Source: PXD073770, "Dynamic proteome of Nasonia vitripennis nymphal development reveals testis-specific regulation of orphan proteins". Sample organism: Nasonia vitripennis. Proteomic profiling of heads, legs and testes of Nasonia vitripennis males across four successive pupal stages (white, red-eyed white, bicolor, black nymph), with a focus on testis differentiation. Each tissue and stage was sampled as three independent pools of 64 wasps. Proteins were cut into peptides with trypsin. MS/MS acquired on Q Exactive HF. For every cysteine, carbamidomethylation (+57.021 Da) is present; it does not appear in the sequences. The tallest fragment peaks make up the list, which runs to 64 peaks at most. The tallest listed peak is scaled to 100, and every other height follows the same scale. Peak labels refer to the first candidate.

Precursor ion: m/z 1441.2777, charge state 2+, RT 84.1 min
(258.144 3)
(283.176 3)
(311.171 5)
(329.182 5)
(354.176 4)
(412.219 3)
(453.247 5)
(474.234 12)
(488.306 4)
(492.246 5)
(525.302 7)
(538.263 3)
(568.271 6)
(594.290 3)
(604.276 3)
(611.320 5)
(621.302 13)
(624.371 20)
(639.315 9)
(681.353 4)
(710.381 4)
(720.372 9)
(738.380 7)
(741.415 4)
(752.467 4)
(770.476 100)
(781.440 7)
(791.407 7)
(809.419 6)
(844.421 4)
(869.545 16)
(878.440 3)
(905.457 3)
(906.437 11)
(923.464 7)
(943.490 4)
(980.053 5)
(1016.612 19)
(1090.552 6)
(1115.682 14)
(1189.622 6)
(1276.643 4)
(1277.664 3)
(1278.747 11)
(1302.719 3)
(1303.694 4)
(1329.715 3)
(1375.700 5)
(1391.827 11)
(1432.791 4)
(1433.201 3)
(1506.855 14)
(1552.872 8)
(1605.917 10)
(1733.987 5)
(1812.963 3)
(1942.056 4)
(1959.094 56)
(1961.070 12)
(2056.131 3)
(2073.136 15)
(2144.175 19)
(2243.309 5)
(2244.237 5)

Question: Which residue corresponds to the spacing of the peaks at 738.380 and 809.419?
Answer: Difference 71.039, in line with alanine (A) (residue mass 71.037).

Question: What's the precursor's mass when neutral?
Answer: First m/z − 1.00728, then × 2: 2880.541 Da.

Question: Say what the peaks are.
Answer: y4 (488.306); y7 +PGK (770.476); y8 +V (869.545); y9 +F (1016.612); y10 +V (1115.682); y11 +Y (1278.747); y12 +L (1391.827); y13 +D (1506.855); y14 +V (1605.917); y15 +Q (1733.987); y17 +PQ (1959.094); y17²⁺ (980.053); y18 +N (2073.136); y19 +A (2144.175); b3 +SLG (258.144); b4 +A (329.182); b5 +Y (492.246); b6 +F (639.315); b7 +V (738.380); b8 +A (809.419); b9 +N (923.464); b12 +PQQ (1276.643); b13 +V (1375.700); y7-H2O (752.467); y17-NH3 (1942.056); y23-H2O²⁺ (1303.694); b4-H2O (311.171); b5-H2O (474.234); b6-H2O (621.302); b7-H2O (720.372); b8-H2O (791.407); b9-H2O (905.457); b9-NH3 (906.437); a6 (611.320); int PGK (283.176); int PQQ (354.176); int PGKE (412.219); int PQQV (453.247); int PGKEL (525.302); int PQQVD (568.271); int PGKELV (624.371); int PQQVDL (681.353)

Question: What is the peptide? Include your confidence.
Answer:
1. SLGAYFVANPQQVDLYVFVPGKELVK (confidence 99%)

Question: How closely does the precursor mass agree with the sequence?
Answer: The calculated value is m/z 1441.2786, and the resulting error is -0.6 ppm.